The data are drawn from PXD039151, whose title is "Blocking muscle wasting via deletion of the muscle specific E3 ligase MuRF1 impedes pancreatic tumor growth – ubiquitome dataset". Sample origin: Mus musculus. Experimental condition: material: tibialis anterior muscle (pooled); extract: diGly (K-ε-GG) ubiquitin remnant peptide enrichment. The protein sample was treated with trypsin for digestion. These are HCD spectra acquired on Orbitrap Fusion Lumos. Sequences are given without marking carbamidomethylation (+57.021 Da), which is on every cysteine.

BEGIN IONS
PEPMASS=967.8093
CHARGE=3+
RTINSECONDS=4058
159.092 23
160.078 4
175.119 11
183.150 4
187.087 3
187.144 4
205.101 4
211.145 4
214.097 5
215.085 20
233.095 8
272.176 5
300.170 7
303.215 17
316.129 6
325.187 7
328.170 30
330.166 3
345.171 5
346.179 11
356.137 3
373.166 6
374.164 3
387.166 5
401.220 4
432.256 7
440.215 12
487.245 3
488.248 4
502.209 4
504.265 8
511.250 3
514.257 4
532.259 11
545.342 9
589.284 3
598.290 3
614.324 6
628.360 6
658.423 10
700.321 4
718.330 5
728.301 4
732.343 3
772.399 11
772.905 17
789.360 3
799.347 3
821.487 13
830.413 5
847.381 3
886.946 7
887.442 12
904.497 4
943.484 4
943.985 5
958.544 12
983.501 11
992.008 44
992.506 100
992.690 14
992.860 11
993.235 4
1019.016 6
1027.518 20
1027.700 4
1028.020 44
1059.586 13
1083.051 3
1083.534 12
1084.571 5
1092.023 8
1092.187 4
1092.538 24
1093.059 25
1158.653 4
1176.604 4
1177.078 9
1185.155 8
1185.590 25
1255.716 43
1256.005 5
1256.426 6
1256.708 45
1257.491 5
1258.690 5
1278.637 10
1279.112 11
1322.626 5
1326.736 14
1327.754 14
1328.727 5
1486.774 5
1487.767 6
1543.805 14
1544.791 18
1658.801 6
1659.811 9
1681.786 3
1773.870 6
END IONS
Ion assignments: -
Best match: no confident match